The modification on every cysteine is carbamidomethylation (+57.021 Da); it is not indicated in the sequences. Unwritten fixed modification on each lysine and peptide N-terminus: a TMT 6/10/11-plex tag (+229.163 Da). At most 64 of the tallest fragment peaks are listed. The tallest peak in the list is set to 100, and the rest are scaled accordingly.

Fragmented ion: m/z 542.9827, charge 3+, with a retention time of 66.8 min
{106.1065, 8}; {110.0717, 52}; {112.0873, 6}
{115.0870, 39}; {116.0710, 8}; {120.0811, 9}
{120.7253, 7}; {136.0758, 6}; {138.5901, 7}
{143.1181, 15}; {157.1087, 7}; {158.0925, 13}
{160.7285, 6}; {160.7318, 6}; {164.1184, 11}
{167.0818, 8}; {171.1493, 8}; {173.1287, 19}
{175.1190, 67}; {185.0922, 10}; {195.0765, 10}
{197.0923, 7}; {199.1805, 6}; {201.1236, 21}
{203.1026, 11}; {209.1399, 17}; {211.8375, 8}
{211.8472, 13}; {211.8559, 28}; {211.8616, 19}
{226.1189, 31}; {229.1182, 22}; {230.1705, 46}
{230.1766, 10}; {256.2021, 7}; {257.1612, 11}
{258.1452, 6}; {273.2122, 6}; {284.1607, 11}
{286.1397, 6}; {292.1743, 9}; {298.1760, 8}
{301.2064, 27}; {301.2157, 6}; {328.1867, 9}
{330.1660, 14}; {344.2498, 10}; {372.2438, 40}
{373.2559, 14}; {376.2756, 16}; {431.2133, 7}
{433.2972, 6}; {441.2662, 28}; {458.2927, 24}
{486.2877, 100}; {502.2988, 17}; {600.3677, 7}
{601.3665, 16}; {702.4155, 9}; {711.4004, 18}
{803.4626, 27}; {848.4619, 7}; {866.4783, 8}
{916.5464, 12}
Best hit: AANPQITTVEVVR (prob. 99%)
Modifications: only the fixed ones
Chemical formula: C68[13C]4H124N19[15N]O22
Theoretical neutral mass: 1625.9304 Da
Mass error: -2.5 ppm
Matched intensity: 48%
Bonds covered: 10 of 12
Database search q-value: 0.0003
Species: Drosophila melanogaster
Observed mass: 1625.926 Da
Order not fixed by the main ion series: P4-Q5
Fragment annotation: 112.09 -> immonium R-NH3; 157.11 -> y1-H2O; 158.09 -> y1-NH3; 175.12 -> y1; 230.17 -> cleaved tag; 257.16 -> y2-NH3; 273.21 -> a1; 301.21 -> b1; 328.19 -> int(VEV); 330.17 -> int(TVE); 344.25 -> a2; 372.24 -> b2; 373.26 -> y3; 431.21 -> int(TTVE); 458.29 -> a3; 486.29 -> b3; 502.30 -> y4; 601.37 -> y5; 702.42 -> y6; 711.40 -> b5; 803.46 -> y7; 916.55 -> y8

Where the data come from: The sample material stems from Drosophila melanogaster. The sample: material: whole embryos; time: 3-5 h after egg laying (post-MZT); extract: iPOND streptavidin pull-down of EdU-labelled nascent chromatin; multiplexed conditions: EdU pulse and thymidine chase replicates. The peptides come from proteins digested with trypsin. Peptide fragmentation: HCD.